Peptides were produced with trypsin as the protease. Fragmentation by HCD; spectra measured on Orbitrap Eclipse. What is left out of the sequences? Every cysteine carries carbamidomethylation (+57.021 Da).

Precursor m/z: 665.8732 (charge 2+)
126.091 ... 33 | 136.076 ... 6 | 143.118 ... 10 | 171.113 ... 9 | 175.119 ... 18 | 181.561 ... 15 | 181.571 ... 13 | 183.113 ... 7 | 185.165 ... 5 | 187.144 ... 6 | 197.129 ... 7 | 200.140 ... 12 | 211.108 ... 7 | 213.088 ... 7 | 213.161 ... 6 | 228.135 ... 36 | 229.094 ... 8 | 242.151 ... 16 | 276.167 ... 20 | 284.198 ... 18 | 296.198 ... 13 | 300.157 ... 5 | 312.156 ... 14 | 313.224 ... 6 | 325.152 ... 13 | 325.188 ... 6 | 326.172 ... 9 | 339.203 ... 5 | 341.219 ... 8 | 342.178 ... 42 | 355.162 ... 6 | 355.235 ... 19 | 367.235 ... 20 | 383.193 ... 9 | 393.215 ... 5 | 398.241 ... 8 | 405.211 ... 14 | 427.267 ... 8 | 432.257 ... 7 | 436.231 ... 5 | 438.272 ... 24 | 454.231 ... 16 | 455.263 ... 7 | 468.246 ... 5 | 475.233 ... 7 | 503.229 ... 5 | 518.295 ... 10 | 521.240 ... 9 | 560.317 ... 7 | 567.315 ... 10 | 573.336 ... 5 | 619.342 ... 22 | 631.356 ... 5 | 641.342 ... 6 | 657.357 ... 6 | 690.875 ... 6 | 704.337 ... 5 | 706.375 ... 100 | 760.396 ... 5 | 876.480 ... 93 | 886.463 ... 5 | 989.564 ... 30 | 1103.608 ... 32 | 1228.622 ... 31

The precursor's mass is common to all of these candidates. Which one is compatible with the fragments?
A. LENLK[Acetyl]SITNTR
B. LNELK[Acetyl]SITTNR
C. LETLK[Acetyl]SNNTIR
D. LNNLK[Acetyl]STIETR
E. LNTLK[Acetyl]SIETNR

Select D (LNNLK[Acetyl]STIETR). For the b and y ions, the match counts are 2 for A, 3 for B, 1 for C, 12 for D and 3 for E.

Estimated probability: 99%
Assignments: K(ac)-NH3 immonium 126.091, K(ac) immonium 143.118, y1 175.119, a2 200.140, b2-NH3 211.108, b2 228.135, internal NN 229.094, y2 276.167, internal LK[Acetyl] 284.198, b3-NH3 325.152, b3 342.178, internal NLK[Acetyl] 398.241, y3 405.211, a4 427.267, b4 455.263, y4 518.295, y5 619.342, precursor-NH3++ 657.357, y6 706.375, y7 876.480, y8 989.564, y9 1103.608